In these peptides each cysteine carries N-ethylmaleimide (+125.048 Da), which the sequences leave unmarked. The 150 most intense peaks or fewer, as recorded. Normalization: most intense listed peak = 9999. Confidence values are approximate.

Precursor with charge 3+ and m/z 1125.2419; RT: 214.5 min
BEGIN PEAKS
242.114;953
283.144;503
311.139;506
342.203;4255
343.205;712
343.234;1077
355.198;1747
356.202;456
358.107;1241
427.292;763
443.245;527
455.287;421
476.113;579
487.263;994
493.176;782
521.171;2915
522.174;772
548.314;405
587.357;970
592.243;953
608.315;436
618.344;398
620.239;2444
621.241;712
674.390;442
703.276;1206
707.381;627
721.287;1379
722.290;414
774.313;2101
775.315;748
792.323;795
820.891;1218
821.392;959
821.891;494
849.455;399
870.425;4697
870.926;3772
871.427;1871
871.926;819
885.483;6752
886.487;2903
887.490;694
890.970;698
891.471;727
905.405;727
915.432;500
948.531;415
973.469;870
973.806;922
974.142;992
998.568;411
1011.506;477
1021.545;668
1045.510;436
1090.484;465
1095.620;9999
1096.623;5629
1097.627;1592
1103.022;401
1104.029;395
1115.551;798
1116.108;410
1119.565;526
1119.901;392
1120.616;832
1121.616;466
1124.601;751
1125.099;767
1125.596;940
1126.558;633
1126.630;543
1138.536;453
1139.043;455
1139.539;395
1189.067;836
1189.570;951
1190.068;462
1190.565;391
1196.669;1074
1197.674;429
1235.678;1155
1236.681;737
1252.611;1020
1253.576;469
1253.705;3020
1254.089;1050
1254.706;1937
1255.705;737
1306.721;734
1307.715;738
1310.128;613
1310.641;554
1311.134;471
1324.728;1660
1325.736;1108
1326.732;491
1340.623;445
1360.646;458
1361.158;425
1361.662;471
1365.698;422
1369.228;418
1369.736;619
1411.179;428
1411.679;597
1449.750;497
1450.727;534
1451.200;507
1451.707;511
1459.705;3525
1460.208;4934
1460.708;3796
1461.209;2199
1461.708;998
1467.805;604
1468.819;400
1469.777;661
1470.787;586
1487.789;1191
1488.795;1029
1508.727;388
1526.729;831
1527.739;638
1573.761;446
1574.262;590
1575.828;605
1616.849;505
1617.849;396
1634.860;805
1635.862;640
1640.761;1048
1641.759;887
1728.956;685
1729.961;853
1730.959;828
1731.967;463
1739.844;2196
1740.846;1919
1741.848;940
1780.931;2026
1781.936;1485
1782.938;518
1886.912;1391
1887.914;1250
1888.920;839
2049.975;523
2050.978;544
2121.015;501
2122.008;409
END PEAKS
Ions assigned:
343.23  y3
587.36  y5
674.39  y6
885.48  y8
443.25  y8++
998.57  y9
1095.62  y10
548.31  y10++
1196.67  y11
1324.73  y13
1487.79  y14
1634.86  y15
358.11  b2
521.17  b3
620.24  b4
721.29  b5
792.32  b6
905.41  b7
1090.48  b9
1340.62  b11
1526.73  b13
1640.76  b14
820.89  b14++
1739.84  b15
870.43  b15++
1886.91  b16
2049.98  b17
2121.02  b18
1235.68  y12-H2O
618.34  y12-H2O++
1306.72  y13-H2O
1469.78  y14-H2O
1616.85  y15-H2O
703.28  b5-H2O
774.31  b6-H2O
1508.73  b13-H2O
493.18  a3
592.24  a4
1119.57  p-NH3+++
283.14  int. FY-CO
311.14  int. FY
522.17  b3 isotope
621.24  b4 isotope
722.29  b5 isotope
775.32  b6-H2O isotope
821.39  b14++ isotope
821.89  b14++ 2nd isotope
870.93  b15++ isotope
871.43  b15++ 2nd isotope
871.93  b15++ 3rd isotope
886.49  y8 isotope
887.49  y8 2nd isotope
1096.62  y10 isotope
1097.63  y10 2nd isotope
1119.90  p-NH3+++ isotope
1197.67  y11 isotope
1236.68  y12-H2O isotope
1307.72  y13-H2O isotope
1325.74  y13 isotope
1326.73  y13 2nd isotope
1470.79  y14-H2O isotope
1488.80  y14 isotope
1527.74  b13 isotope
1617.85  y15-H2O isotope
1635.86  y15 isotope
1641.76  b14 isotope
1740.85  b15 isotope
1741.85  b15 2nd isotope
1887.91  b16 isotope
1888.92  b16 2nd isotope
2050.98  b17 isotope
2122.01  b18 isotope
Likeliest peptide: CEYVTALQGLHSVNVFYAGTPIPNSPFPVK
Conf.: very likely, 90%
Modifications: only the fixed ones; Elemental formula: C157H233N37O44S; Explained intensity: 57%; Backbone bonds with an ion: 21 of 29; Stretches of unproven order: C1-E2, Q8-G9, L10-H11, S12-V13, P23-N24, P26-F27, P28-K30

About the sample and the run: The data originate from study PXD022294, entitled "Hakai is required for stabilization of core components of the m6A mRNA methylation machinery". The sample is from Drosophila melanogaster. Experimental condition: strain: S2R+; material: cells; genotype: control knockdown (lacZ dsRNA). The peptides result from digestion with trypsin. Acquisition: HCD on Q Exactive Plus.